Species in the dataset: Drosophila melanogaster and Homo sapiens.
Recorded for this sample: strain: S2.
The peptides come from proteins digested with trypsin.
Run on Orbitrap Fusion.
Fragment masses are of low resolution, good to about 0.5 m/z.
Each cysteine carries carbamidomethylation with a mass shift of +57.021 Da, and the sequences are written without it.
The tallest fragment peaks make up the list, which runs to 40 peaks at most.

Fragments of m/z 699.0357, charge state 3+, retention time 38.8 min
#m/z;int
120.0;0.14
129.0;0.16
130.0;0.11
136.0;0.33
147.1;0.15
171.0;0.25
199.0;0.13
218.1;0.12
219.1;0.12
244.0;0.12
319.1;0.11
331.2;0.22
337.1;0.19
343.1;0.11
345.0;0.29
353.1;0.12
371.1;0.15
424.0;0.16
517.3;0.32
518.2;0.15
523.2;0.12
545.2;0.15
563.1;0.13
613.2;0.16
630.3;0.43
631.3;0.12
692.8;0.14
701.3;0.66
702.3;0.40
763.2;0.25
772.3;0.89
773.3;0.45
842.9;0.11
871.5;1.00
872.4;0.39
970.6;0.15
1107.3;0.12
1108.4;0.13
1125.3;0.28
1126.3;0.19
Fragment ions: 129.0 (y1-H2O), 136.0 (imm Y), 147.1 (y1), 218.1 (y2), 331.2 (y3), 337.1 (a4), 517.3 (y5), 563.1 (b11++ or b6-H2O), 613.2 (b12++), 630.3 (y6), 631.3 (y6 isotope), 701.3 (y7), 763.2 (b8-H2O), 772.3 (y8), 773.3 (y8 isotope), 871.5 (y9), 872.4 (y9 isotope), 970.6 (y10), 1108.4 (b11-NH3)
Hits:
  GSGYSETVTNEVVAALSVLAK | 90%
Modifications: none; Calculated mass: 2094.0845 Da; Explained intensity: 64%; Residues the ladder does not order: G1-E11, S17-V18